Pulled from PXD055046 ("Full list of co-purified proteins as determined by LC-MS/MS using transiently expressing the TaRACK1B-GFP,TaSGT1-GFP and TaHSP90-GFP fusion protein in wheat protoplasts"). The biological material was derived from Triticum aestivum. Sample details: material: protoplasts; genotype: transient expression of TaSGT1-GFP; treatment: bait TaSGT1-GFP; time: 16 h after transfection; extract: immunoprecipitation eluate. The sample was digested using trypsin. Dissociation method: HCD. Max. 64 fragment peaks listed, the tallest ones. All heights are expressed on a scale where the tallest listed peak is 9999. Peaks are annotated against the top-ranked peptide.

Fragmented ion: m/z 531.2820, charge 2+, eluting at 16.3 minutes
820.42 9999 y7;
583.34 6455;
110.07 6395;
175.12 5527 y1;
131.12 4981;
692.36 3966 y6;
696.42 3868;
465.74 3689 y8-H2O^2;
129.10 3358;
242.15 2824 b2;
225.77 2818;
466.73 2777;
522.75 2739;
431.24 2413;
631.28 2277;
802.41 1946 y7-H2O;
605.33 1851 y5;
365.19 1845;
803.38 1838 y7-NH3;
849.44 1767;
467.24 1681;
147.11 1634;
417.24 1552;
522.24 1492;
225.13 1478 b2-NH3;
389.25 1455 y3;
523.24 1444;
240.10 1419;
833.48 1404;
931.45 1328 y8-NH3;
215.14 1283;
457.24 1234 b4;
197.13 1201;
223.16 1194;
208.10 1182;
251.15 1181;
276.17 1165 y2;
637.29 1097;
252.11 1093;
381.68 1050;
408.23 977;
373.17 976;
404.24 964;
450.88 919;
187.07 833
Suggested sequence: LQQSSEITR [99%]
Elemental formula: C43H76N14O17
Monoisotopic mass: 1060.5513 Da
Precursor error: -1.7 ppm
Share of listed intensity explained: 37%
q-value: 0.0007
Stretches of unproven order: L1-Q2, S5-E6